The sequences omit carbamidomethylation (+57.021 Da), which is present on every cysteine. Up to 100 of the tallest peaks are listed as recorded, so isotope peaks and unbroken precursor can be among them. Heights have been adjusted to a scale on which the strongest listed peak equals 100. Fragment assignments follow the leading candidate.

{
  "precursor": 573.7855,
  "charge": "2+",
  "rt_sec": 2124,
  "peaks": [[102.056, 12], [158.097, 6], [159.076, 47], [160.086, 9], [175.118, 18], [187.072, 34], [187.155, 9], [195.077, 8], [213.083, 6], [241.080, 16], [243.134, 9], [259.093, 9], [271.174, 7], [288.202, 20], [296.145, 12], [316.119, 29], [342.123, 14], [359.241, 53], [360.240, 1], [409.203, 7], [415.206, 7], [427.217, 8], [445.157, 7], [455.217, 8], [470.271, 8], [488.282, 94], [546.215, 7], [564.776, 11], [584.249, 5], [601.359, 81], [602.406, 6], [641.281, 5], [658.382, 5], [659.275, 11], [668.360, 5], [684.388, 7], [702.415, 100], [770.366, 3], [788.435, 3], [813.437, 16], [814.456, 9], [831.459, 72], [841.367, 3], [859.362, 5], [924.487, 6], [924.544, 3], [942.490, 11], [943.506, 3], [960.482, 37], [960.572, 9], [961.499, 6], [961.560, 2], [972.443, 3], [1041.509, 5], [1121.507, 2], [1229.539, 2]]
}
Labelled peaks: 175.118: y1; 360.240: y3; 702.415: y5; 831.459: y6; 187.072: b2; 316.119: b3; 445.157: b4; 972.443: b8; 813.437: y6-H2O; 942.490: y7-H2O; 159.076: a2; 564.776: p-H2O^2; 241.080: int. EE-H2O; 259.093: int. EE; 102.056: immonium E
Proposed sequence: GEEERWKGR
Confidence in the match: highly likely
Alternatives: -
Modifications: none
Molecular formula: C48H75N17O16
Calculated monoisotopic mass: 1145.5578 Da
Precursor mass error: -1.2 ppm
Cleavages seen: 5 of 8
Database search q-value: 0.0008
Precursor neutral mass: 1145.556 Da

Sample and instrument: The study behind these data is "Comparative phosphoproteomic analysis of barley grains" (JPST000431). Sample conditions: organism: Hordeum vulgare; material: seed embryo; extract: phosphopeptide enrichment (HAMMOC). Digestion: trypsin. Note that the instrument was TripleTOF 5600.